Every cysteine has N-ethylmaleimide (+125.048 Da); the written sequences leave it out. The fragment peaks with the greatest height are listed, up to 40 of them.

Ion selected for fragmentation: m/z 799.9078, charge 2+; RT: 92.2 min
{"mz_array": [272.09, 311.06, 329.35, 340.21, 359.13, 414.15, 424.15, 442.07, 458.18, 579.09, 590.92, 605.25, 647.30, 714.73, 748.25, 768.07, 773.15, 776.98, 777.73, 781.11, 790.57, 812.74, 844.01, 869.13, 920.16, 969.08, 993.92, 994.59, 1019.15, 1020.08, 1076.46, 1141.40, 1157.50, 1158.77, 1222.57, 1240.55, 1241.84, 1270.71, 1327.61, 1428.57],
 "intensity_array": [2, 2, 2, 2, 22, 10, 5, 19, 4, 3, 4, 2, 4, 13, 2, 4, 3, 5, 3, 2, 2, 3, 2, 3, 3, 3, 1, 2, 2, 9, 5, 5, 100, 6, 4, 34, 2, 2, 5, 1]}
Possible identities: {"GITGLPEYYFVPDK": "99%"}
Theoretical neutral mass: 1597.8028 Da; Cleavages seen: 6 of 13
Fragment annotation: 272.09: b3, 311.06: b4-H2O, 359.13: y3, 414.15: a5, 424.15: b5-H2O, 442.07: b5, 458.18: y4, 579.09: y9(2+), 605.25: y5, 714.73: y12(2+), 994.59: b9, 1141.40: b10, 1157.50: y9, 1222.57: b11-H2O, 1240.55: b11, 1327.61: y11

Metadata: Digest: trypsin. Fragmentation: CID; instrument: Orbitrap Fusion Lumos. Fragment tolerance: 0.5 m/z.